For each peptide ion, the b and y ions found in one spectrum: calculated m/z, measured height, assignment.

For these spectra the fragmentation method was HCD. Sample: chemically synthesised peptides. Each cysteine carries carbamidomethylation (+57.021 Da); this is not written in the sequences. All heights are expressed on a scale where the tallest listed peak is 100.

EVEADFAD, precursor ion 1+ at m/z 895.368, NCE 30
205.0819 30 y2+
229.1183 88 b2+
352.1503 38 y3+
358.1609 88 b3+
544.2249 100 b5+
691.2933 37 b6+

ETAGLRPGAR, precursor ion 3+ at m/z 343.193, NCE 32
175.1190 51 y1+
200.6188 3 y4++
278.6693 10 y5++
303.1775 9 y3+
335.2114 16 y6++
363.7221 100 y7++
399.2407 94 y8++
400.2303 88 y4+
449.7645 12 y9++

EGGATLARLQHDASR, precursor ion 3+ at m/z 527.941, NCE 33
175.1190 6 y1+
187.0713 4 b2+
244.0928 5 b3+
262.1510 2 y2+
293.1406 11 y5++
315.1299 1 b4+
333.1881 28 y3+
448.2150 18 y4+
491.7625 13 y8++
527.2811 84 y9++
583.8231 84 y10++
585.2739 20 y5+
634.3469 100 y11++
669.8655 15 y12++
698.3762 31 y13++
713.3325 4 y6+
726.8870 30 y14++
826.4166 4 y7+

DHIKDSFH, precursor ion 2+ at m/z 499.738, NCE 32
156.0768 75 y1+
253.0931 100 b2+
303.1452 7 y2+
366.1772 24 b3+
390.1772 10 y3+
442.2247 21 y7++
505.2041 11 y4+
609.2991 7 b5+
633.2991 32 y5+
696.3311 4 b6+
746.3832 32 y6+
843.3995 5 b7+

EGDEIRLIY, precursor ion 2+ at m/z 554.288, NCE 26
182.0812 100 y1+
187.0713 4 b2+
295.1652 14 y2+
302.0983 4 b3+
407.2087 15 b7++
408.2493 2 y3+
431.1409 5 b4+
463.7507 8 b8++
544.2249 2 b5+
564.3504 30 y4+
677.4344 27 y5+
700.3260 9 b6+
806.4771 14 y6+
813.4101 41 b7+
921.5040 16 y7+
926.4942 51 b8+
978.5255 10 y8+

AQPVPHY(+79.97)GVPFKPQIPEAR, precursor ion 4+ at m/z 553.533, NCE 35
175.1190 7 y1+
200.1030 32 b2+
236.6293 1 y4++
246.1561 24 y2+
394.8925 1 y10+++
405.7271 33 y7++
469.7745 9 y8++
472.2514 41 y4+
573.6187 9 y14+++
585.3355 18 y5+
591.8351 12 y10++
605.9696 46 y15+++
713.3940 10 y6+
791.3949 9 y13++
810.4468 100 y7+
859.9244 7 y14++
908.4507 17 y15++
938.5418 6 y8+
1085.6102 1 y9+
1182.6630 17 y10+

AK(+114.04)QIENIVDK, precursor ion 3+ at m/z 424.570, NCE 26
147.1128 23 y1+
221.6241 5 b3++
237.6497 5 y4++
262.1397 49 y2+
294.6712 3 y5++
314.1823 26 b2+
342.6874 6 b5++
361.2082 90 y3+
399.7089 6 b6++
415.7346 5 y7++
442.2408 81 b3+
474.2922 29 y4+
555.3250 54 b4+
588.3351 100 y5+
600.8328 4 y9++
684.3675 15 b5+
717.3777 51 y6+
798.4105 24 b6+
830.4618 15 y7+
911.4945 2 b7+
958.5204 4 y8+

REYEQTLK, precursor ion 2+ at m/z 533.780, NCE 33
147.1128 76 y1+
260.1969 26 y2+
286.1510 6 b2+
289.6321 5 b4++
353.6614 8 b5++
361.2445 10 y3+
404.1852 11 b6++
449.2143 17 b3+
489.3031 5 y4+
578.2569 64 b4+
706.3155 69 b5+
781.4091 5 y6+
807.3632 100 b6+
910.4517 5 y7+
920.4472 43 b7+

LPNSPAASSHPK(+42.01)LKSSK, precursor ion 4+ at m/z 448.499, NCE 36
147.1128 25 y1+
211.1441 10 b2+
234.1448 16 y2+
321.1768 28 y3+
325.1870 7 b3+
380.8839 3 y10+++
412.2191 50 b4+
415.2607 43 y7++
449.2718 13 y4+
460.5929 14 y13+++
483.7902 18 y8++
509.2718 3 b5+
527.3062 8 y9++
562.3559 17 y5+
570.8222 30 y10++
580.3090 13 b6+
606.3408 50 y11++
641.8593 38 y12++
690.3857 24 y13++
732.4614 8 y6+
733.9017 2 y14++
790.9232 2 y15++
829.5142 100 y7+
966.5731 3 y8+
1053.6051 3 y9+
1140.6372 6 y10+
1211.6743 7 y11+

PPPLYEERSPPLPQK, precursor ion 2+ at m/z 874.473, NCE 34
147.1128 2 y1+
195.1128 10 b2+
275.1714 3 y2+
372.2242 47 y3+
405.2496 2 b4+
535.2693 1 b9++
672.3513 2 y11++
679.4138 12 y6+
688.8641 5 b12++
697.3555 2 b6+
766.4457 2 y7+
777.4197 31 y13++
801.4197 5 b14++
825.9461 100 y14++
922.5469 2 y8+
982.4993 2 b8+
1051.5895 6 y9+
1069.5312 5 b9+
1180.6321 5 y10+
1343.6954 7 y11+
1376.7208 11 b12+
1456.7794 2 y12+
1553.8323 22 y13+

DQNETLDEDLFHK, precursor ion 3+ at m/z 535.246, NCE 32
147.1128 35 y1+
244.0928 100 b2+
272.6657 15 y4++
284.1717 38 y2+
394.7005 13 y6++
431.2401 29 y3+
452.2140 36 y7++
508.7560 19 y8++
544.3242 18 y4+
559.2798 15 y9++
588.2260 11 b5+
659.3511 26 y5+
788.3937 39 y6+
903.4207 99 y7+
1016.5048 25 y8+
1117.5524 33 y9+

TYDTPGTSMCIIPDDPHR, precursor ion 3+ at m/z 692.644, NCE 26
175.1190 3 y1+
205.1190 1 y3++
265.1183 15 b2+
368.6723 28 y6++
380.1452 13 b3+
409.2306 23 y3+
425.2143 3 y7++
481.1929 16 b4+
524.2576 8 y4+
639.2845 3 y5+
736.3373 100 y6+
749.8425 1 y13++
798.3689 51 y14++
848.8927 8 y15++
849.4213 21 y7+
906.4062 12 y16++
954.3873 4 b9+
962.5054 5 y8+
1114.4180 8 b10+
1122.5360 5 y9+
1227.5021 9 b11+
1340.6085 3 y11+